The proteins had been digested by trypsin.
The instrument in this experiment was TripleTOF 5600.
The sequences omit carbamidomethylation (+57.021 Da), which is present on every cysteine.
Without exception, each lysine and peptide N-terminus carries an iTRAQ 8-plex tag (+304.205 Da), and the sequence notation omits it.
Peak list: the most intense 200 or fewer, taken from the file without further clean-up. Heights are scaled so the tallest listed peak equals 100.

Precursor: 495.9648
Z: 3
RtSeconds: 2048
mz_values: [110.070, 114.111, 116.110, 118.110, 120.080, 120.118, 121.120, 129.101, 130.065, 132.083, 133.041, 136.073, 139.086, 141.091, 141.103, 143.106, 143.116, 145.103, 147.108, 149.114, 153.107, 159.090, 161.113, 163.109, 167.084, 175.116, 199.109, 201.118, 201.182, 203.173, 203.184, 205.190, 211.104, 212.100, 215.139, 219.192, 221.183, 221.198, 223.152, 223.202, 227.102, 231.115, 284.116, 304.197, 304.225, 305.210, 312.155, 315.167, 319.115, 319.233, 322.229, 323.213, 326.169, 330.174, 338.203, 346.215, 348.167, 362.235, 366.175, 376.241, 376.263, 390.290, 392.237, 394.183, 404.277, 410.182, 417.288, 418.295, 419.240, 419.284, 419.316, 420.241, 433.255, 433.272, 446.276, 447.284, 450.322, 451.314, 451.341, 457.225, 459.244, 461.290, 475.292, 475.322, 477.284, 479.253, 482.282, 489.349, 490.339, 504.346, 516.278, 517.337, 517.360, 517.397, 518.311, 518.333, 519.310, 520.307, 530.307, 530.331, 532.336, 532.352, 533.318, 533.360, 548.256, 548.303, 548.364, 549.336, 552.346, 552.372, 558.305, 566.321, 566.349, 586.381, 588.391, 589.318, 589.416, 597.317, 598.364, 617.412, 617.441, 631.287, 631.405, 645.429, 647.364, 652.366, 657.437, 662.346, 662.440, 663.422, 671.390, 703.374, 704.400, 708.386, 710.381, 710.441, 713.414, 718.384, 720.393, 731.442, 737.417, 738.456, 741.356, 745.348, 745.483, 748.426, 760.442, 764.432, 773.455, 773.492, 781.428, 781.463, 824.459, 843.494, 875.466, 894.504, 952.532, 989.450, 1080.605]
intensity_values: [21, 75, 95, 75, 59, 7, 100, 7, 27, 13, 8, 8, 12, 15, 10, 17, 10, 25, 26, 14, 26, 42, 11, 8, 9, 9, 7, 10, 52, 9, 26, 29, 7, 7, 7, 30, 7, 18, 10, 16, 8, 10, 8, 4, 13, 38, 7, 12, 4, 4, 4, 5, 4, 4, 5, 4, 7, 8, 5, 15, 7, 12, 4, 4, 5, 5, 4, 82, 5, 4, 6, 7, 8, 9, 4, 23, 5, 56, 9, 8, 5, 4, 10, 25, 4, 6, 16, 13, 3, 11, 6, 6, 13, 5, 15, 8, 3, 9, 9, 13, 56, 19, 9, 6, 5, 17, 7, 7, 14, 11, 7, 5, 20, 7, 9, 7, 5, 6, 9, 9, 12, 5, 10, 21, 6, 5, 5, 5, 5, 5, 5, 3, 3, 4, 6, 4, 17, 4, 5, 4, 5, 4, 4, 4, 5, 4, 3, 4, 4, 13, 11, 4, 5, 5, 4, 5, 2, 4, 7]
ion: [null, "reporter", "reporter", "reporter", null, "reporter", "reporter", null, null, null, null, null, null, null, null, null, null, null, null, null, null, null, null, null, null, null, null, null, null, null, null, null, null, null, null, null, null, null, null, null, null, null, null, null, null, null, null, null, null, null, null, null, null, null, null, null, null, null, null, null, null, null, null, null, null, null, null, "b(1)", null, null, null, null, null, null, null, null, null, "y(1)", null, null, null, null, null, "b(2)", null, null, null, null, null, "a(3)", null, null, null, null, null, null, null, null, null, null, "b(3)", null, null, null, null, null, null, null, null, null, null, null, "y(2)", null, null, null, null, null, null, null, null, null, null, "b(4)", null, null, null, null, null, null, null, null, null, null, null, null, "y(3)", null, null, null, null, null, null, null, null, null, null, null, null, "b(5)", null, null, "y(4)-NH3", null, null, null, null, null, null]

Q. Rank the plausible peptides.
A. LGGLQFDK - high, 99%